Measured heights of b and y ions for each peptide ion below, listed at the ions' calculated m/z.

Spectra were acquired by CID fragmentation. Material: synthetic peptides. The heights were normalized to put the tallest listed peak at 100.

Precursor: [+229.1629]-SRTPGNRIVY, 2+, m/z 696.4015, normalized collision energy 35
[281.150,3%] y2
[317.202,4%] b1
[364.716,1%] b5²⁺
[394.234,2%] y3
[421.738,5%] b6²⁺
[460.253,3%] y8²⁺
[473.303,20%] b2
[499.788,92%] b7²⁺
[538.304,9%] y9²⁺
[550.335,11%] y4
[556.330,55%] b8²⁺
[574.351,13%] b3
[605.865,93%] b9²⁺
[664.378,100%] y5
[671.404,4%] b4
[721.399,3%] y6
[728.425,2%] b5
[818.452,41%] y7
[842.468,10%] b6
[919.500,34%] y8
[1075.601,2%] y9

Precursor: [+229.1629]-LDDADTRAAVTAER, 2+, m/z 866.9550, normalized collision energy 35
[304.162,1%] y2
[343.254,4%] b1
[359.198,3%] y7²⁺
[375.199,1%] y3
[458.281,29%] b2
[476.246,6%] y4
[487.773,45%] y9²⁺
[508.764,5%] b7²⁺
[544.283,2%] b8²⁺
[545.286,2%] y10²⁺
[573.308,53%] b3
[575.315,5%] y5
[579.801,3%] b9²⁺
[580.805,17%] y11²⁺
[629.335,9%] b10²⁺
[638.318,31%] y12²⁺
[644.345,6%] b4
[646.352,5%] y6
[679.859,5%] b11²⁺
[695.831,6%] y13²⁺
[715.378,2%] b12²⁺
[717.389,22%] y7
[759.372,100%] b5
[779.899,24%] b13²⁺
[974.538,72%] y9
[1016.521,5%] b7
[1087.558,1%] b8
[1089.565,2%] y10
[1160.602,26%] y11
[1257.664,9%] b10
[1275.629,12%] y12
[1558.791,13%] b13

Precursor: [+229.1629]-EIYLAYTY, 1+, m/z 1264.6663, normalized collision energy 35
[359.213,3%] b1
[472.297,15%] b2
[635.360,38%] b3
[748.444,58%] b4
[819.481,100%] b5
[982.545,81%] b6
[1083.592,63%] b7

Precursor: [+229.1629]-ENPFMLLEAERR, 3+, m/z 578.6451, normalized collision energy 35
[166.114,22%] y2²⁺
[175.119,16%] y1
[230.635,17%] y3²⁺
[266.154,19%] y4²⁺
[330.675,3%] y5²⁺
[331.220,21%] y2
[359.213,26%] b1
[387.217,9%] y6²⁺
[443.759,14%] y7²⁺
[460.263,5%] y3
[473.256,76%] b2
[509.279,5%] y8²⁺
[531.300,14%] y4
[570.308,5%] b3
[582.813,5%] y9²⁺
[631.340,16%] y10²⁺
[660.342,14%] y5
[688.361,33%] y11²⁺
[717.377,53%] b4
[773.426,14%] y6
[780.408,100%] b11²⁺
[848.417,62%] b5
[886.510,5%] y7
[961.501,33%] b6
[1017.551,2%] y8
[1074.586,7%] b7
[1203.628,10%] b8
[1274.665,3%] b9
[1403.708,28%] b10

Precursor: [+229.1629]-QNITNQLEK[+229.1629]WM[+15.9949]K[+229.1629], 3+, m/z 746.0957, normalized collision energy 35
[718.920,100%] y7²⁺
[764.448,40%] b9²⁺
[857.488,40%] b10²⁺
[940.029,20%] y11²⁺
[1041.589,40%] b7

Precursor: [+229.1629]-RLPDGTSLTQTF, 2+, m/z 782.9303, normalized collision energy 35
[267.134,3%] y2
[386.271,11%] b1
[395.193,2%] y3
[435.256,1%] b6²⁺
[478.772,9%] b7²⁺
[496.240,4%] y4
[499.355,10%] b2
[535.314,11%] b8²⁺
[585.838,11%] b9²⁺
[596.408,2%] b3
[609.324,1%] y5
[649.867,98%] b10²⁺
[696.356,3%] y6
[700.391,89%] b11²⁺
[711.435,100%] b4
[768.457,7%] b5
[797.404,1%] y7
[854.425,10%] y8
[869.504,4%] b6
[956.536,5%] b7
[1066.505,8%] y10
[1069.620,14%] b8
[1170.668,11%] b9
[1179.589,4%] y11
[1298.727,8%] b10

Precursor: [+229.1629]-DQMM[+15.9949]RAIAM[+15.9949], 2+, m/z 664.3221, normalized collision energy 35
[345.197,50%] b1
[546.281,50%] b7²⁺
[581.799,100%] b8²⁺
[604.296,50%] b3

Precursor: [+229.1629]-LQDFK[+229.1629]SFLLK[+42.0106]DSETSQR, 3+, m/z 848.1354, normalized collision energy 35
[343.254,6%] b1
[390.210,1%] y3
[471.313,5%] b2
[491.257,12%] y4
[545.837,6%] b5²⁺
[586.340,45%] b3
[589.353,9%] b6²⁺
[620.300,2%] y5
[662.887,19%] b7²⁺
[707.332,56%] y6
[719.429,28%] b8²⁺
[733.408,3%] b4
[775.971,19%] b9²⁺
[822.359,13%] y7
[861.024,13%] b10²⁺
[905.499,3%] y13²⁺
[918.537,55%] b11²⁺
[962.053,4%] b12²⁺
[979.033,100%] y14²⁺
[992.464,18%] y8
[1026.574,20%] b13²⁺
[1036.547,8%] y15²⁺
[1077.098,4%] b14²⁺
[1090.666,2%] b5
[1100.576,13%] y16²⁺
[1105.548,16%] y9
[1120.614,2%] b15²⁺
[1177.698,2%] b6
[1184.644,18%] b16²⁺
[1218.632,9%] y10
[1324.767,2%] b7
[1365.701,4%] y11
[1437.851,2%] b8
[1452.733,5%] y12
[1550.935,2%] b9

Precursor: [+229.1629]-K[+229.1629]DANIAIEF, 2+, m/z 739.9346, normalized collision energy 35
[444.271,16%] b4²⁺
[500.813,28%] b5²⁺
[536.332,83%] b6²⁺
[587.428,1%] b1
[592.874,78%] b7²⁺
[657.395,100%] b8²⁺
[702.455,9%] b2
[773.492,1%] b3
[887.535,3%] b4
[1000.619,4%] b5
[1071.656,7%] b6
[1184.740,4%] b7

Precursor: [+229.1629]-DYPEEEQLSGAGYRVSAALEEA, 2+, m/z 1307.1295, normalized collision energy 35
[508.260,56%] b2
[532.261,1%] y5
[583.296,1%] y11²⁺
[603.298,2%] y6
[605.313,9%] b3
[690.330,1%] y7
[734.356,44%] b4
[789.399,2%] y8
[811.413,2%] y16²⁺
[863.398,63%] b5
[875.934,1%] y17²⁺
[912.934,32%] b14²⁺
[940.455,2%] y18²⁺
[945.500,20%] y9
[962.468,16%] b15²⁺
[992.441,75%] b6
[1004.977,1%] y19²⁺
[1005.984,29%] b16²⁺
[1041.503,45%] b17²⁺
[1053.503,3%] y20²⁺
[1077.021,63%] b18²⁺
[1108.563,15%] y10
[1120.500,83%] b7
[1133.563,84%] b19²⁺
[1135.035,8%] y21²⁺
[1165.585,49%] y11
[1198.084,100%] b20²⁺
[1233.584,58%] b8
[1236.622,21%] y12
[1262.606,99%] b21²⁺
[1293.643,23%] y13
[1320.616,15%] b9
[1377.637,15%] b10
[1380.675,85%] y14
[1448.674,34%] b11
[1493.759,37%] y15
[1505.696,11%] b12
[1621.818,44%] y16
[1668.759,11%] b13
[1750.861,48%] y17
[1824.860,6%] b14
[1879.903,36%] y18
[1923.929,4%] b15

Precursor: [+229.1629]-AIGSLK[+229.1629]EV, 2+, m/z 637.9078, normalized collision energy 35
[247.129,2%] y2
[301.207,34%] b1
[359.239,2%] y4²⁺
[414.291,31%] b2
[471.313,19%] b3
[487.808,9%] y7²⁺
[514.847,58%] b6²⁺
[558.345,16%] b4
[579.368,100%] b7²⁺
[604.387,23%] y3
[671.429,12%] b5
[717.471,12%] y4
[804.503,18%] y5
[861.524,54%] y6
[974.608,43%] y7
[1028.687,2%] b6

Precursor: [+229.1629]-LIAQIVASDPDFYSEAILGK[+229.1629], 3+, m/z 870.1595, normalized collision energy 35
[343.254,5%] b1
[365.755,3%] y5²⁺
[376.276,37%] y1
[430.276,3%] y6²⁺
[433.297,100%] y2
[456.338,8%] b2
[473.792,2%] y7²⁺
[527.375,3%] b3
[546.381,40%] y3
[555.324,9%] y8²⁺
[628.858,2%] y9²⁺
[655.434,11%] b4
[659.465,14%] y4
[686.372,3%] y10²⁺
[730.502,12%] y5
[734.898,22%] y11²⁺
[768.518,22%] b5
[792.411,9%] y12²⁺
[835.927,8%] y13²⁺
[859.545,3%] y6
[920.980,3%] y15²⁺
[938.624,15%] b7
[946.577,9%] y7
[977.522,3%] y16²⁺
[1025.656,18%] b8
[1041.552,2%] y17²⁺
[1109.640,3%] y8
[1133.612,3%] y19²⁺
[1140.683,15%] b9
[1352.762,2%] b11
[1468.788,5%] y11
[1499.831,3%] b12
[1583.815,5%] y12
[1662.894,5%] b13

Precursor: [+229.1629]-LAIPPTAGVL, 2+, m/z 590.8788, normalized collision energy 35
[460.277,6%] y5
[527.375,100%] b3
[654.382,88%] y7
[822.529,6%] b6
[893.566,6%] b7
[950.587,24%] b8

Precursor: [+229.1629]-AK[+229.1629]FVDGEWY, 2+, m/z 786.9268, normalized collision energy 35
[301.207,2%] b1
[368.160,2%] y2
[452.805,6%] b4²⁺
[510.318,100%] b5²⁺
[538.829,6%] b6²⁺
[603.350,66%] b7²⁺
[658.465,2%] b2
[696.390,37%] b8²⁺
[768.320,1%] y6
[805.534,2%] b3
[904.602,3%] b4
[1019.629,5%] b5
[1076.651,1%] b6
[1205.693,9%] b7
[1272.646,1%] y8